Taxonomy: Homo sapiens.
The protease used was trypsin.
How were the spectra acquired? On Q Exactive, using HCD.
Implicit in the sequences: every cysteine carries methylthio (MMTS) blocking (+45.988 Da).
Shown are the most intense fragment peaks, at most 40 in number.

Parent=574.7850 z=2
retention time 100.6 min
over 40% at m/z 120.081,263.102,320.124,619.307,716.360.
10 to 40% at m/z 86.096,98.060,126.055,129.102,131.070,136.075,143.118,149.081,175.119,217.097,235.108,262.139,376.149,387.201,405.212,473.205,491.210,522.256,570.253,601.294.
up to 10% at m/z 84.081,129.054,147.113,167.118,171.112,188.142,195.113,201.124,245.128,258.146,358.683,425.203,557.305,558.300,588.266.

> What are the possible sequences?
  FDGIPPPYDK (confident)

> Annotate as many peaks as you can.
- imm K-NH3, 84.081
- imm L/I, 86.096
- imm F, 120.081
- y_1-H2O, 129.102
- imm Y, 136.075
- int(GI-CO), 143.118
- y_1, 147.113
- int(PP-CO), 167.118
- int(GI), 171.112
- int(PP), 195.113
- a_2, 235.108
- y_2, 262.139
- b_2, 263.102
- b_3, 320.124
- y_6 2+, 358.683
- int(PYD), 376.149
- y_3, 425.203
- int(PPYD), 473.205
- y_4, 522.256
- int(PPPYD), 570.253
- y_5-H2O, 601.294
- y_5, 619.307
- y_6, 716.360

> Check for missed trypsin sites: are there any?
The peptide contains none.

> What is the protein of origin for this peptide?
Large ribosomal subunit protein uL13 (RPL13A, P40429), residues 105 to 114; it is shared, with other genes numbering 1.